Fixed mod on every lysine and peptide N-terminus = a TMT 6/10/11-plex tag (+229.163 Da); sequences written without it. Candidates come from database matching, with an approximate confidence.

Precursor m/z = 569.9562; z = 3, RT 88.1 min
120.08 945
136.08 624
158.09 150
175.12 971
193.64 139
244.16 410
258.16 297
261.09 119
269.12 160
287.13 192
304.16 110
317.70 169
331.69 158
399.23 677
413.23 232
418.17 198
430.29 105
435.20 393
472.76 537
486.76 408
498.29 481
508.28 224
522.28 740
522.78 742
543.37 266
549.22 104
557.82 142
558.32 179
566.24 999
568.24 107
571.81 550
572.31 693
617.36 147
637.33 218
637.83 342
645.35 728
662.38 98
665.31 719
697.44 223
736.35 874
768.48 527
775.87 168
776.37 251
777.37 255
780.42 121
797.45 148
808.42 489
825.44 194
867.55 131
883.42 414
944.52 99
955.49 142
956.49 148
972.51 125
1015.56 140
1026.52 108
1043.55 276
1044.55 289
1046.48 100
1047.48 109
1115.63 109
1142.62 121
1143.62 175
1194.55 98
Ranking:
* REFYFAVMMER (99%)
Calculated mass: 1706.8476 Da | Precursor error: -0.5 ppm | Backbone bonds with an ion: 10 of 10 | Observed mass: 1706.847 Da | Residues the ladder does not order: none
Interpreted peaks: [(120.08, "imm. F"), (136.08, "imm. Y"), (158.09, "y1-17"), (175.12, "y1"), (193.64, "b1^2"), (258.16, "b2^2"), (261.09, "internal-ME"), (287.13, "y2-17"), (304.16, "y2"), (331.69, "b3^2"), (413.23, "b4^2"), (418.17, "y3-17"), (435.20, "y3"), (486.76, "b5^2"), (498.29, "b2-17"), (522.28, "b6^2"), (522.78, "b6^2 13C"), (549.22, "y4-17"), (566.24, "y4"), (571.81, "b7^2"), (572.31, "b7^2 13C"), (637.33, "b8^2"), (637.83, "b8^2 13C"), (645.35, "b3-17"), (662.38, "b3"), (665.31, "y5"), (736.35, "y6"), (797.45, "a4"), (808.42, "b4-17"), (825.44, "b4"), (883.42, "y7"), (944.52, "a5"), (955.49, "b5-17"), (956.49, "b5-17 13C"), (972.51, "b5"), (1015.56, "a6"), (1026.52, "b6-17"), (1043.55, "b6"), (1044.55, "b6 13C"), (1046.48, "y8"), (1047.48, "y8 13C"), (1142.62, "b7")]

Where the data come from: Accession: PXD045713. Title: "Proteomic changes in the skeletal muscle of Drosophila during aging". Sample: Drosophila melanogaster. Conditions of this sample: run type: fraction series; strain: w1118; material: thorax (skeletal muscle), male; mixed conditions: age 1 week and 8 weeks; fraction: 3. Proteins were subjected to digestion with trypsin. The instrument in this experiment was Orbitrap Fusion; ions were fragmented by HCD.